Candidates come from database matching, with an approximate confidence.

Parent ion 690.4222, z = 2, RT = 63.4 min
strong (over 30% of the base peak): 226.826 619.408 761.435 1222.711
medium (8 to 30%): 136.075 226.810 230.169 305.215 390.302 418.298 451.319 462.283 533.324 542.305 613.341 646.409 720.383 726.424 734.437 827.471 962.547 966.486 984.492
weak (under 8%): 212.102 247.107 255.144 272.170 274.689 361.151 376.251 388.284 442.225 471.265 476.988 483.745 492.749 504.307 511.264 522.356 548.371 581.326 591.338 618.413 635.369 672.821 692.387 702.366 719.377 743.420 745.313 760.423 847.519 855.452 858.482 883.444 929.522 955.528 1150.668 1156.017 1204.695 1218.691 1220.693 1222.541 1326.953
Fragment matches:
y1	451.319
y2	522.356
y3	619.408
y4	734.437
y5	847.519
y6	962.547
b1	418.298
b2	533.324
b3	646.409
b4	761.435
b5	858.482
b6	929.522
b4-H2O	743.420
a1	390.302
a3	618.413
cleaved tag	305.215
Putative peptide: (tmtpro)-IDIDPAK(tmtpro)
Confidence in the match: 99%
Mods: a TMTpro tag on the N-terminus and a TMTpro tag on K7; Precursor mass error: -1.4 ppm; Explained intensity: 46%; Protein match: Uncharacterized protein (Bd2072, Q6MLE0); Residues: 270-276; Taxon: Bdellovibrio bacteriovorus; Residues the ladder does not order: none
Probably mixed in: (tmtpro)-AGASEYTMQTLAAAQPR, charge 3, m/z 690.69; its peaks: y2 272.170, y4 471.265, b3 504.307, y5 542.305, b4 591.338, y6 613.341, b5 720.383, y7 726.424, y8 827.471, b6 883.444, y9 955.528, b7 984.492

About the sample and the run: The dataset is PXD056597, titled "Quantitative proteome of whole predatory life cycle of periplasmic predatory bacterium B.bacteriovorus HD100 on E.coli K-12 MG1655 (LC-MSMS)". The biological material was derived from Bdellovibrio bacteriovorus HD100. Sample details: strain: HD100 and K-12 MG1655; material: cell pellet; genotype: wild type; medium: Ca/HEPES buffer. Protease for the digest: trypsin. Mass spectrometer used: Orbitrap Fusion Lumos.